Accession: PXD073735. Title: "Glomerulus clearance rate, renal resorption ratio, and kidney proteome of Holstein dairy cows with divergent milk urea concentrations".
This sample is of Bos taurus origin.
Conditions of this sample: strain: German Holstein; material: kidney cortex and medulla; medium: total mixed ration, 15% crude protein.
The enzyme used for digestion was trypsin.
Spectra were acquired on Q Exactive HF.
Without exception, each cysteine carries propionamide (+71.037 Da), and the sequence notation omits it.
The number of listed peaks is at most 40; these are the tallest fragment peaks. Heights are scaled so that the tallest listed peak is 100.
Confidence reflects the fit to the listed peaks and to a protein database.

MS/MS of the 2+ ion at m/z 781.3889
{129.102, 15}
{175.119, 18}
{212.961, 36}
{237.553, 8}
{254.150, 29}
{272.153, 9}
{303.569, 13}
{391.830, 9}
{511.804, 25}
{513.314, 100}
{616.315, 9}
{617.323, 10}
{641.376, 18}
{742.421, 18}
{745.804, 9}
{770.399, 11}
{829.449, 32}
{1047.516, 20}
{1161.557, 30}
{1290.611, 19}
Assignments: 175.12 -> y1; 513.31 -> y5; 641.38 -> y6; 742.42 -> y7; 829.45 -> y8; 1047.52 -> y9; 1161.56 -> y10; 1290.61 -> y11; 254.15 -> b3-H2O
Possible identities:
#1 ASLENW(diox)STQPGAIR | 0.90
Modified residues: dioxidation on W6 | Chemical formula: C66H104N20O24 | Precursor mass error: +6.4 ppm | Share of listed intensity explained: 65% | Cleavages seen: 8 of 13 | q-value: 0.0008 | Protein match: Aldehyde dehydrogenase family 16 member A1 (ALDH16A1, A6QR56) | Residues: 88-101 | Precursor neutral mass: 1560.763 Da | Order not shown by the fragments: A1-L3, P10-I13